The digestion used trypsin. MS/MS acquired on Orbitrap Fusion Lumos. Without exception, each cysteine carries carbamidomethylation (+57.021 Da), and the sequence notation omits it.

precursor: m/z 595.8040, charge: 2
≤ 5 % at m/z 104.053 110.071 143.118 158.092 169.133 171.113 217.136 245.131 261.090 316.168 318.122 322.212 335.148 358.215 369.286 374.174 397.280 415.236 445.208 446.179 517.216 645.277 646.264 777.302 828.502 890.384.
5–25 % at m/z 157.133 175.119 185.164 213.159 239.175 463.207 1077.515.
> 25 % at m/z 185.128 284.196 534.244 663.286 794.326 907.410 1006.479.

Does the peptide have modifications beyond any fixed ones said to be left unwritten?
Nope.

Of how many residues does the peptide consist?
Length: 10 residues.

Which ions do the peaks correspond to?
{"y1": 175.12, "y2": 335.15, "y3": 463.21, "y4": 534.24, "y5": 663.29, "y6": 794.33, "y7": 907.41, "y8": 1006.48, "y9": 1077.52, "b2": 185.13, "b3": 284.20, "b4": 397.28, "y1-NH3": 158.09, "y2-NH3": 318.12, "y3-NH3": 446.18, "y4-NH3": 517.22, "y5-H2O": 645.28, "y5-NH3": 646.26, "y6-NH3": 777.30, "y7-NH3": 890.38, "y7-H2O^2": 445.21, "a2": 157.13, "a4": 369.29, "int AV-CO": 143.12, "int AV": 171.11, "int VL-CO": 185.16, "int VL": 213.16, "int LM-CO": 217.14, "int LM": 245.13, "int ME": 261.09, "int LME": 374.17, "int AVLM": 415.24, "immonium M": 104.05}

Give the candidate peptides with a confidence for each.
LAVLMEAQCR - 0.99

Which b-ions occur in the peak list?
b2, b3 and b4.